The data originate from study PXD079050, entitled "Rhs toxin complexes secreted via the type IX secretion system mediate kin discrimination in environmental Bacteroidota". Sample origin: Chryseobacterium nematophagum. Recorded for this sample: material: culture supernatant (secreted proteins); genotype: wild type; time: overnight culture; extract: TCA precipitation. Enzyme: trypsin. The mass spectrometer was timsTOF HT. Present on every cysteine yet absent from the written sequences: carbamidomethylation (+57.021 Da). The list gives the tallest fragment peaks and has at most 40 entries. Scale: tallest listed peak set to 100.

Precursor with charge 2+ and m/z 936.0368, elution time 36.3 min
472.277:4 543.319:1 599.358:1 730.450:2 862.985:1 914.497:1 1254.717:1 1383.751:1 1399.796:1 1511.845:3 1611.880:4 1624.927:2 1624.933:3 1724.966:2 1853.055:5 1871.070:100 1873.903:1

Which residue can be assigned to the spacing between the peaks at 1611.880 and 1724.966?
The residue matching the gap of 113.086 is leucine or isoleucine (L/I), residue mass 113.084.

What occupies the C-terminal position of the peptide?
K = lysine.

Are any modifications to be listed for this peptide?
No, none to report.

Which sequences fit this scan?
1) VFIKELNLNEKAPDIK 0.99

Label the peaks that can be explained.
472.277	y4+
543.319	y5+
914.497	y8+
1254.717	y11+
1383.751	y12+
1511.845	y13+
1624.927	y14+
730.450	b6+
1399.796	b12+
1611.880	b14+
1724.966	b15+
862.985	b15++
599.358	b5-H2O+
1871.070	prec+

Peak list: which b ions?
b6, b12, b14 and b15.

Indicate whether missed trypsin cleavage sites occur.
2 (after K4 and K11).